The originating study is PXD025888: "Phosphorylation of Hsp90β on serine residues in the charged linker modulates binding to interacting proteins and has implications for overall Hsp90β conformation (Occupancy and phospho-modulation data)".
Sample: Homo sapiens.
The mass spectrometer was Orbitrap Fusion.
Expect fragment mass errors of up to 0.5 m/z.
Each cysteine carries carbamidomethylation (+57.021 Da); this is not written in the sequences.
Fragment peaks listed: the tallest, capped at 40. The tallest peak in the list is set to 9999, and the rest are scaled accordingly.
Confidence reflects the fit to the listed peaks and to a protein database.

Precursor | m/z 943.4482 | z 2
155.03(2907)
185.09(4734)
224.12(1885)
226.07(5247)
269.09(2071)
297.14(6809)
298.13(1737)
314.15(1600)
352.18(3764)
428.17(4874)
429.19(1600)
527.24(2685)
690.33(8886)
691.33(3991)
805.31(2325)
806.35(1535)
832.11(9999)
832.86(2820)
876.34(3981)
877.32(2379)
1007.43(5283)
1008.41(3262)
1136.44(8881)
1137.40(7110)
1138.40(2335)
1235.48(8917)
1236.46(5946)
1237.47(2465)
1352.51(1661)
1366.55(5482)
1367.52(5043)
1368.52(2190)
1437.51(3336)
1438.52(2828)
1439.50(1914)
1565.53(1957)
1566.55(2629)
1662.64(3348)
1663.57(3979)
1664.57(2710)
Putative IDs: {"SK(+8)PGAAMVEMADGYAVDR(+10)": 0.99}
Elemental formula: C66[13C]12H126N16[15N]6O27S2
Precursor mass error: -0.6 ppm
Matched intensity: 67%
Bond coverage: 11 of 17
Protein match: Heterogeneous nuclear ribonucleoprotein L (HNRNPL, P14866)
Position in protein: 417-434
Protein's organism: Homo sapiens
Neutral mass: 1884.882 Da
Fragment annotation:
m/z 832.11: y16 2+
m/z 1235.48: y11
m/z 690.33: y6
m/z 1136.44: y10
m/z 1137.40: y10 iso1
m/z 1236.46: y11 iso1
m/z 1366.55: y12
m/z 1007.43: y9
m/z 1367.52: y12 iso1
m/z 185.09: y1
m/z 691.33: y6 iso1
m/z 876.34: y8
m/z 1663.57: y16 iso1
m/z 1662.64: y16
m/z 1437.51: y13
m/z 1008.41: y9 iso1
m/z 1438.52: y13 iso1
m/z 877.32: y8 iso1
m/z 805.31: y7
m/z 1565.53: y15
m/z 224.12: b2
m/z 806.35: y7 iso1